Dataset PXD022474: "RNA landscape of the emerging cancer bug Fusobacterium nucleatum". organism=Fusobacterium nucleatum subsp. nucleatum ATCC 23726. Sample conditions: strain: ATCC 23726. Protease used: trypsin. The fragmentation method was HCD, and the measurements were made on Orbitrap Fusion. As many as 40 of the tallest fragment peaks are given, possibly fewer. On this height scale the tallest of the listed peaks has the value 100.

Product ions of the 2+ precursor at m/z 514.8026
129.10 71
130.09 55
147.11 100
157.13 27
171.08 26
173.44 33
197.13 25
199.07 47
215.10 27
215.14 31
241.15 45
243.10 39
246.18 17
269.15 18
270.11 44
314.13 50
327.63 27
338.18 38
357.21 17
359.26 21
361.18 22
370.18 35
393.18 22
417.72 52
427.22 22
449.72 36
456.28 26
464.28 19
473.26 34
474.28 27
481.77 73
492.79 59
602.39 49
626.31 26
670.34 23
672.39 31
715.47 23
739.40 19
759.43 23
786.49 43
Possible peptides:
* (+26)-TDAIKDLVK 85%
Calculated monoisotopic mass: 1027.5914 Da | Error: -0.7 ppm | Cleavages seen: 7 of 8 | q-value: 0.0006 | Protein: Cell division protein FtsZ (ftsZ, D5RBA6) | Location: 2-10 | Taxon: Fusobacterium nucleatum | Observed mass: 1027.591 Da
Interpreted peaks: y1-H2O = 129.10 | y1-NH3 = 130.09 | y1 = 147.11 | a2 = 215.10 | b2 = 243.10 | y2 = 246.18 | b3 = 314.13 | internal IKD = 357.21 | y3 = 359.26 | b4 = 427.22 | y4-H2O = 456.28 | y4 = 474.28 | y5 = 602.39 | b6 = 670.34 | y6 = 715.47 | y7 = 786.49